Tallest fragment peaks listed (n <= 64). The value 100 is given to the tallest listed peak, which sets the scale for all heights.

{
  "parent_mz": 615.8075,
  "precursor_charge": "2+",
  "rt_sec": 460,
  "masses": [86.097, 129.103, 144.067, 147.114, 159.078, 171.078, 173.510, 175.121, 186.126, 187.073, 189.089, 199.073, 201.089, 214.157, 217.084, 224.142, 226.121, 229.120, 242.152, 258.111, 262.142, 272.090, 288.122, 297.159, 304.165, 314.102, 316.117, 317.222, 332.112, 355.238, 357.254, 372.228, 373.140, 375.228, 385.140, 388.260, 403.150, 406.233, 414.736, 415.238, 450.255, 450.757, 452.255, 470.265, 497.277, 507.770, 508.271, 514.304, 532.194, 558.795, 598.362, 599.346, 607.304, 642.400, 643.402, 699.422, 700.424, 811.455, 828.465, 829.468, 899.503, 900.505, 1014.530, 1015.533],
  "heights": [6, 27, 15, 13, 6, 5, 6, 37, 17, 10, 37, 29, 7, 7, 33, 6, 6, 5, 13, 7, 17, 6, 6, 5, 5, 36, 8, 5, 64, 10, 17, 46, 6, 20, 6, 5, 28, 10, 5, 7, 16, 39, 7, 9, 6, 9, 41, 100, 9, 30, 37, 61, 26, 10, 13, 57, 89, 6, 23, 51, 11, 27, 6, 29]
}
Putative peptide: DTDAEGKPLER
Probability correct: 0.99
Modified residues: none | Calculated mass: 1229.5888 Da | Precursor mass error: +9.5 ppm | Intensity explained: 46% | Backbone bonds with an ion: 8 of 10 | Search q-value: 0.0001 | Protein's organism: Saccharomyces cerevisiae
Identified fragments: 86.10 -> imm L/I; 159.08 -> internal DA-CO; 175.12 -> y1+; 186.13 -> internal GK; 187.07 -> internal DA; 189.09 -> a2+; 199.07 -> b2-H2O+; 201.09 -> internal AE; 217.08 -> b2+; 258.11 -> internal AEG; 288.12 -> internal TDA; 304.17 -> y2+; 314.10 -> b3-H2O+; 316.12 -> internal DAE; 332.11 -> b3+; 373.14 -> internal DAEG; 385.14 -> b4-H2O+; 403.15 -> b4+; 414.74 -> y7++; 450.26 -> y8++; 497.28 -> y4-NH3+; 507.77 -> y9++; 514.30 -> y4+; 532.19 -> b5+; 642.40 -> y5+; 699.42 -> y6+; 828.47 -> y7+; 899.50 -> y8+; 1014.53 -> y9+

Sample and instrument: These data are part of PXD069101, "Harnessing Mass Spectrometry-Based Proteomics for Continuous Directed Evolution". The sample was obtained from Saccharomyces cerevisiae. Sample details: method: nano C18 LC, Orbitrap Fusion DDA, label-free. Digestion protease: trypsin. Ions fragmented via HCD.